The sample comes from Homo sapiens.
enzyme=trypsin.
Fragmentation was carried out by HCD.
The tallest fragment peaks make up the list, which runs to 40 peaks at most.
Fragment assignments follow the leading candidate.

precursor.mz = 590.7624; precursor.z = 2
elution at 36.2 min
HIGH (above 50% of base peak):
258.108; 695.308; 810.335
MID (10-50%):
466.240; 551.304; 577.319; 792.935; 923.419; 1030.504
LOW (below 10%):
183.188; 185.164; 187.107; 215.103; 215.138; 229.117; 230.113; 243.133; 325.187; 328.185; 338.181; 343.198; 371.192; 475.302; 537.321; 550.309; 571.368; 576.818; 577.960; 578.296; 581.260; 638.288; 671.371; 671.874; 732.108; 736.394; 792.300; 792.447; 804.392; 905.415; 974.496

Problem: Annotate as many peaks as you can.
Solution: ID internal (229.117) | a2 (230.113) | b2 (258.108) | VID internal (328.185) | y2 (338.181) | a3 (343.198) | b3 (371.192) | y3 (466.240) | y5 (638.288) | y6 (695.308) | y7 (810.335) | y8-H2O (905.415) | y8 (923.419)

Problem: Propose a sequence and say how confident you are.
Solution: (+43.01)-DVIDGGDQYR, probability 99%

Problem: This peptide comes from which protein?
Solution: Mitochondrial ribonuclease P catalytic subunit (PRORP, O15091), residues 375 to 384.

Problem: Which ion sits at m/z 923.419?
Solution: m/z 923.419 is y8: the last 8 residues (IDGGDQYR), charge 1+.

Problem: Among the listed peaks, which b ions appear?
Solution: b2 and b3.

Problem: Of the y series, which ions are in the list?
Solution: y2, y3, y5, y6, y7 and y8.